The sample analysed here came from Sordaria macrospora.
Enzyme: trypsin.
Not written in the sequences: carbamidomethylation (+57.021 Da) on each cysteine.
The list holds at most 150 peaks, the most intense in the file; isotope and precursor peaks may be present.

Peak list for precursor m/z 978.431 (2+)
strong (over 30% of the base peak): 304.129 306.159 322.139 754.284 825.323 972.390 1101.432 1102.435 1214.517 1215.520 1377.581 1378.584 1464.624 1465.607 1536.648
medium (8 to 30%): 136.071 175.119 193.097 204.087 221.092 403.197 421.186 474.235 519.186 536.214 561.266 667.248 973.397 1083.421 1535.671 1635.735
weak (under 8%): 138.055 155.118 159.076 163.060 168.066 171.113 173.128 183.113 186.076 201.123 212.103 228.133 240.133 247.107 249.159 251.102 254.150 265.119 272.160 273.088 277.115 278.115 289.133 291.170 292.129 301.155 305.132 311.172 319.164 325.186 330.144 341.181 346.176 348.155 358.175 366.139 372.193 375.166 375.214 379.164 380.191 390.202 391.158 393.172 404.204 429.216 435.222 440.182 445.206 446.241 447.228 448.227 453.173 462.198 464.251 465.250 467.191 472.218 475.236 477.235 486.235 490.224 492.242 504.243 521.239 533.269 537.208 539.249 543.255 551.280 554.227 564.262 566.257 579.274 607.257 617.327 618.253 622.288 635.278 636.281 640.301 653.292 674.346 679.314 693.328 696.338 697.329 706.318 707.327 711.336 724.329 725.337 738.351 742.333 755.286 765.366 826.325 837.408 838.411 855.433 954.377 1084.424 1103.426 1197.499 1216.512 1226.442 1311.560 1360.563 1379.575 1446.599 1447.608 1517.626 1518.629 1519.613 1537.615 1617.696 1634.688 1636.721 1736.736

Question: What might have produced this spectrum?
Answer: GYTVASYIEFASMDDMR, high, 99%

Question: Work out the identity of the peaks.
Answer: y1 = 175.119, y2 = 306.159, y3 = 421.186, y4 = 536.214, y5 = 667.248, y6 = 754.284, y7 = 825.323, y8 = 972.390, y9 = 1101.432, y10 = 1214.517, y11 = 1377.581, y12 = 1464.624, b2 = 221.092, b3 = 322.139, b5 = 492.242, b6 = 579.274, b7 = 742.333, b14 = 1535.671, y2-NH3 = 289.133, y4-NH3 = 519.186, y8-H2O = 954.377, y9-H2O = 1083.421, y10-NH3 = 1197.499, y11-NH3 = 1360.563, y12-H2O = 1446.599, y13-H2O = 1517.626, y13-NH3 = 1518.629, y14-NH3 = 1617.696, b3-H2O = 304.129, b4-H2O = 403.197, b5-H2O = 474.235, b6-H2O = 561.266, b7-H2O = 724.329, b8-H2O = 837.408, a2 = 193.097, a5 = 464.251, a6 = 551.280, internal AS = 159.076, internal VA = 171.113, internal TV-CO = 173.128, internal TV-H2O = 183.113, internal TV = 201.123, internal YT-H2O = 247.107, internal SY = 251.102, internal TVA-H2O = 254.150, internal YT = 265.119, internal TVA = 272.160, internal EF = 277.115, internal EFA-H2O = 330.144, internal EFA = 348.155, internal IEF-H2O = 372.193, internal IEF = 390.202, internal YTVA = 435.222, b3-H2O 13C = 305.132, b4-H2O 13C = 404.204, b5-H2O 13C = 475.236, b7-H2O 13C = 725.337, y6 13C = 755.286, y7 13C = 826.325, b8-H2O 13C = 838.411, y8 13C = 973.397, y9-H2O 13C = 1084.424, y9 13C = 1102.435, y10 13C = 1215.520, y11 13C = 1378.584

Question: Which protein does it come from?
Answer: Stress-response A/B barrel domain-containing protein (SMACR_02890, A0A8S8ZNL7), residues 67 to 83.